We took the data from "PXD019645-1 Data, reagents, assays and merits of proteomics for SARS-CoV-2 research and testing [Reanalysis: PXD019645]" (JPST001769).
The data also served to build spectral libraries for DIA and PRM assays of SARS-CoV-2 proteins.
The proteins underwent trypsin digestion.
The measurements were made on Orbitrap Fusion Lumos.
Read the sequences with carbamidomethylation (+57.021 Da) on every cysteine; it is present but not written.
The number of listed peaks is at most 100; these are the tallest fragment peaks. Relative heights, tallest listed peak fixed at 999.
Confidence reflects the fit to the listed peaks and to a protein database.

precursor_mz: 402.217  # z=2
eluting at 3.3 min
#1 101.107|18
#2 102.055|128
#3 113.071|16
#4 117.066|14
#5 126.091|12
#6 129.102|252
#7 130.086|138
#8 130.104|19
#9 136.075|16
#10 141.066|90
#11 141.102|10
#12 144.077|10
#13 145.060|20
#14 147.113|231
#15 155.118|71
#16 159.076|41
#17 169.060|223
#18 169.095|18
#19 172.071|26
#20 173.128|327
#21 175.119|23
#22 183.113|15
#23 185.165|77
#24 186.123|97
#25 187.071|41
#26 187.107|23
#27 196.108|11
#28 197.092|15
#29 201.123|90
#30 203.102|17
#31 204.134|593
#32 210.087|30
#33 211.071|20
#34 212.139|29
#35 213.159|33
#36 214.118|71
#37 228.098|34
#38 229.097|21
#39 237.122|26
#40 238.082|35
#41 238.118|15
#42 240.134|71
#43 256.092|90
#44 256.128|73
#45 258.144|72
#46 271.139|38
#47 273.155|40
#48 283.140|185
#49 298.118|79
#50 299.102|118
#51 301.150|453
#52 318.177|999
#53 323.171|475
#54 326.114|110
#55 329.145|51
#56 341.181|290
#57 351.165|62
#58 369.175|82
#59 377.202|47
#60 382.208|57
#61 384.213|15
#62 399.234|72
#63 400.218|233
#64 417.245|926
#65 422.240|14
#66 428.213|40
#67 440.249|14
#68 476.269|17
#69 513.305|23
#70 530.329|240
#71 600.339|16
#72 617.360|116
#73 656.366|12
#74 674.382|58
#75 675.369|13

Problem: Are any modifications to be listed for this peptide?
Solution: None to report.

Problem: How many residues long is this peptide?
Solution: Residue count: 8.

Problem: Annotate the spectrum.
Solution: 318.177 -> y3; 417.245 -> y4; 204.134 -> y2; 301.150 -> y3-NH3; 173.128 -> internal-SL-CO; 129.102 -> y1-H2O; 530.329 -> y5; 400.218 -> y4-NH3; 147.113 -> y1; 169.060 -> b2-H2O; 130.086 -> y1-NH3; 102.055 -> a1; 617.360 -> y6; 186.123 -> y2-H2O; 201.123 -> internal-SL; 256.092 -> b3-H2O; 369.175 -> b4-H2O; 185.165 -> internal-LV-CO; 258.144 -> internal-GSL; 399.234 -> y4-H2O; 214.118 -> internal-VN; 240.134 -> internal-GSL-H2O; 674.382 -> y7; 187.071 -> b2; 159.076 -> a2; 271.139 -> internal-VNG; 213.159 -> internal-LV; 172.071 -> internal-NG; 513.305 -> y5-NH3; 187.107 -> y2-NH3; 145.060 -> internal-GS; 130.104 -> y1-H2O M+1; 101.107 -> imm(K); 600.339 -> y6-NH3; 183.113 -> internal-SL-H2O; 117.066 -> internal-GS-CO; 656.366 -> y7-H2O; 144.077 -> internal-NG-CO

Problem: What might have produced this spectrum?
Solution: EGSLVNGK
Confidence: 0.99

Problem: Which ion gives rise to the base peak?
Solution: The annotation at m/z 318.177 is y3, which stands for the last 3 residues (NGK), charge 1+.

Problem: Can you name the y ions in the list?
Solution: y1, y2, y3, y4, y5, y6 and y7.